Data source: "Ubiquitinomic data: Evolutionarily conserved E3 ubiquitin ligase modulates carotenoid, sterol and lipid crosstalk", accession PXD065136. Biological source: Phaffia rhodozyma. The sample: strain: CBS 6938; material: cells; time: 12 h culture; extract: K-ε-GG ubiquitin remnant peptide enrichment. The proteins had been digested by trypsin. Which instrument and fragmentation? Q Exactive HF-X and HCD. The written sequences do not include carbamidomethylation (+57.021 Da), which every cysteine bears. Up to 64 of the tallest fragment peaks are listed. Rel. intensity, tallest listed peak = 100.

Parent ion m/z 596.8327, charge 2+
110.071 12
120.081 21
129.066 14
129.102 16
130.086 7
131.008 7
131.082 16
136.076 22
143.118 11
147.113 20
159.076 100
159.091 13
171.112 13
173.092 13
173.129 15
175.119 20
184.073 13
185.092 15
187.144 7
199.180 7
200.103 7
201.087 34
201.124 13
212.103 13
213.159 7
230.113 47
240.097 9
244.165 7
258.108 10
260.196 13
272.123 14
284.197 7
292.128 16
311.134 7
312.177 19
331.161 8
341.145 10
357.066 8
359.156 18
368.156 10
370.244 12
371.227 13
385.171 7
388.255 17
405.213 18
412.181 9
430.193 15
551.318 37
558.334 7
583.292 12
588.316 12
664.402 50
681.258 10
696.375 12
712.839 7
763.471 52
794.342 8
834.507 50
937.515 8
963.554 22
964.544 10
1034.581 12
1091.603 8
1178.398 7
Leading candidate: TGAEAVLYQIK (prob. 99%)
PTMs: none
Chemical formula: C54H89N13O17
Monoisotopic mass: 1191.6499 Da
Cleavages seen: 10 of 10
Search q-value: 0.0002
Protein: 1,4-benzoquinone reductase-like (A0A0F7SJW2)
Residues: 33-43
Organism: Phaffia rhodozyma
Fragment assignments: y1 (147.113), y2 (260.196), y3 (388.255), y4 (551.318), y5 (664.402), y6 (763.471), y7 (834.507), y8 (963.554), y9 (1034.581), y10 (1091.603), b2 (159.076), b3 (230.113), b4 (359.156), b5 (430.193), y1-18 (129.102), y1-17 (130.086), y3-18 (370.244), y3-17 (371.227), b3-18 (212.103), b4-18 (341.145), b5-18 (412.181), a2 (131.082), a4 (331.161), precursor-17^2+ (588.316), GA internal (129.066), AV-28 internal (143.118), AV internal (171.112), AE-28 internal (173.092), AE internal (201.087), VL internal (213.159), GAE-18 internal (240.097), GAE internal (258.108), AEA internal (272.123), AVL internal (284.197), YQ internal (292.128), LYQ internal (405.213), imm. Y (136.076)